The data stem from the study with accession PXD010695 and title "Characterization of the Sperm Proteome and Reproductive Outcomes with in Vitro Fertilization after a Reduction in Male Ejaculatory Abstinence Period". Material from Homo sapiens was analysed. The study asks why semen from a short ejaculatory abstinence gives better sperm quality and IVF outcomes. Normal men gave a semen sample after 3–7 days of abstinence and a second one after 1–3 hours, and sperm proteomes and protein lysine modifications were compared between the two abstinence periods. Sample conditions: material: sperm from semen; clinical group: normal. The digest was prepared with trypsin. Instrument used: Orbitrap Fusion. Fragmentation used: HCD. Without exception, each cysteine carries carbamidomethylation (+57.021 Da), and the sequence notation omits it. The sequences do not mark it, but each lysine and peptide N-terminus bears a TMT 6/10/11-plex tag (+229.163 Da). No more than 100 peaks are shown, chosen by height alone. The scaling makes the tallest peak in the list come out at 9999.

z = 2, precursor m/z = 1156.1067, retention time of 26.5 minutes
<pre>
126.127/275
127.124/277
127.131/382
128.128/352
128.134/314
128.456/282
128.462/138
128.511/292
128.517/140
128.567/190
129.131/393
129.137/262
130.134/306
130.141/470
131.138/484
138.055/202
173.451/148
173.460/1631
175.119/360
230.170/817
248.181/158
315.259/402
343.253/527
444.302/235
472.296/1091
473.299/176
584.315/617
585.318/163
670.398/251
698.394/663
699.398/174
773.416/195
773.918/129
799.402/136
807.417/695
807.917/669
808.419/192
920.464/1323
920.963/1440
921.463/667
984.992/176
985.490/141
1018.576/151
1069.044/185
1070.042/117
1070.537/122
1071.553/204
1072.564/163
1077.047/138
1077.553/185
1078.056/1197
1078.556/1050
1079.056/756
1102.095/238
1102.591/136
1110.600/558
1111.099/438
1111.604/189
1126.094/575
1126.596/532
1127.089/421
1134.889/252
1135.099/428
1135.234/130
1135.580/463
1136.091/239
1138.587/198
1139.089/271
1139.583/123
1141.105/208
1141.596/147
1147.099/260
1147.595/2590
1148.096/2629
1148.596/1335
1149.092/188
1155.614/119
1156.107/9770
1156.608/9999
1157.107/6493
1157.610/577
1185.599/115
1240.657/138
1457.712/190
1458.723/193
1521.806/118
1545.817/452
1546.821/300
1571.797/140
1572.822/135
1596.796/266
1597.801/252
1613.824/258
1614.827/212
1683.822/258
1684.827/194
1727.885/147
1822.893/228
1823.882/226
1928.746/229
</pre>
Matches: {"IEPEPFENCLLRPGSPAR": "99%"}
PTMs: only the fixed ones; Chemical formula: C99[13C]4H164N27[15N]O30S; Theoretical neutral mass: 2310.1993 Da; Precursor error: -0.2 ppm; Bond coverage: 9 of 17; Order not shown by the fragments: P3-E4, P5-E7, C9-L10, P13-A17
Assignments: 175.12 (y1), 584.32 (y6), 1240.66 (y11), 1613.82 (y14), 807.42 (y14(2+)), 920.46 (y16(2+)), 343.25 (b1), 472.30 (b2), 698.39 (b4), 1071.55 (b7), 1185.60 (b8), 1458.72 (b10), 1571.80 (b11), 1727.89 (b12), 1069.04 (b17(2+)), 1596.80 (y14-17), 1822.89 (y16-17), 315.26 (a1), 444.30 (a2), 670.40 (a4), 1157.61 (a8), 1147.10 (precursor-18(2+)), 1147.60 (precursor-17(2+)), 1156.11 (precursor(2+)), 230.17 (tag ion), 126.13 (reporter ion), 127.12 (reporter ion), 127.13 (reporter ion), 128.13 (reporter ion), 128.13 (reporter ion), 129.13 (reporter ion), 129.14 (reporter ion), 130.13 (reporter ion), 130.14 (reporter ion), 131.14 (reporter ion), 473.30 (b2+i), 585.32 (y6+i), 699.40 (b4+i), 807.92 (y14(2+)+i), 808.42 (y14(2+)+2i), 920.96 (y16(2+)+i), 921.46 (y16(2+)+2i), 1072.56 (b7+i), 1148.10 (precursor-17(2+)+i), 1148.60 (precursor-17(2+)+2i), 1149.09 (precursor-17(2+)+3i), 1156.61 (precursor(2+)+i), 1157.11 (precursor(2+)+2i), 1597.80 (y14-17+i), 1614.83 (y14+i), 1823.88 (y16-17+i)